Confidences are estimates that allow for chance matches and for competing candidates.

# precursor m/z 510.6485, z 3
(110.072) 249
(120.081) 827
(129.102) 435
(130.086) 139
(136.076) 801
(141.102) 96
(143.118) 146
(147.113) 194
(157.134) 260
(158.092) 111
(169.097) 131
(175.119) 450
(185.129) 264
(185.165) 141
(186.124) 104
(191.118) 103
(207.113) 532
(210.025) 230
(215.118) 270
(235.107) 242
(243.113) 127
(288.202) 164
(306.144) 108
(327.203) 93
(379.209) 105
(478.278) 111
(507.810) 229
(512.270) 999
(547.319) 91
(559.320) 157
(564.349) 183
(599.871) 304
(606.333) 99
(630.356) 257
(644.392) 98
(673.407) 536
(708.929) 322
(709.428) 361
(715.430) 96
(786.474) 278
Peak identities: [(175.12, "y(1)"), (507.81, "y(9) 2+"), (564.35, "y(10) 2+"), (599.87, "y(11) 2+"), (673.41, "y(12) 2+"), (708.93, "y(13) 2+"), (185.13, "b(2)"), (158.09, "y(1)-NH3"), (157.13, "a(2)"), (120.08, "F immonium"), (709.43, "y(13) 2+ isotope")]
Possible peptides:
#1 IAFAITAIK(cam)GVGRR, 35%
Precursor neutral mass: 1528.924 Da

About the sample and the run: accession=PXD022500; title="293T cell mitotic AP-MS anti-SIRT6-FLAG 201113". This sample is of Homo sapiens origin. Experimental condition: strain: HEK293T; material: cells; treatment: paclitaxel (mitotic arrest); time: mitosis; medium: DMEM with 10% fetal bovine serum; extract: anti-FLAG immunoprecipitation, in-gel digest. Proteins were cut into peptides with trypsin. Spectra were recorded on Q Exactive HF using HCD fragmentation.